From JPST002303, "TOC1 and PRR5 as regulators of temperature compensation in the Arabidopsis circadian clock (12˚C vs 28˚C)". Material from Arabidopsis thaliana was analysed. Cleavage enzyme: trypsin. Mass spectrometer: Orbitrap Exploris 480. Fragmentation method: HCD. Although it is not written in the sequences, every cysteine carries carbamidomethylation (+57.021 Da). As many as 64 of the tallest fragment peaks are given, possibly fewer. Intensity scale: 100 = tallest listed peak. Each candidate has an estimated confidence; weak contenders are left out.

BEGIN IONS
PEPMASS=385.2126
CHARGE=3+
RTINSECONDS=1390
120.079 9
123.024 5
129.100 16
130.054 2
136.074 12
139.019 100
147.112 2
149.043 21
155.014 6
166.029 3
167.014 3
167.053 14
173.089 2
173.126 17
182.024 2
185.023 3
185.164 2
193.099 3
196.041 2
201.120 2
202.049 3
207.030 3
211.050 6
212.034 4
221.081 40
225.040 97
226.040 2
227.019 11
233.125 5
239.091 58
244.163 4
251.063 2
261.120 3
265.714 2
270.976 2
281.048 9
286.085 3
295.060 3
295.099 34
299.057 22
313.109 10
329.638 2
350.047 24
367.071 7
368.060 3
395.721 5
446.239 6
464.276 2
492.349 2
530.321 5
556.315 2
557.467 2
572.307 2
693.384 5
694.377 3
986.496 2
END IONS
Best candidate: SLYPYASKPK
P(correct): 90%
Not ruled out: -
Calculated monoisotopic mass: 1152.6179 Da | Error: -1.7 ppm | Intensity explained: 11% | Bonds covered: 6 of 9 | Precursor neutral mass: 1152.616 Da
Marked peaks:
m/z 129.100: y1-H2O
m/z 136.074: immonium Y
m/z 147.112: y1
m/z 173.126: a2
m/z 201.120: b2
m/z 244.163: y2
m/z 395.721: y7 2+
m/z 530.321: y5
m/z 693.384: y6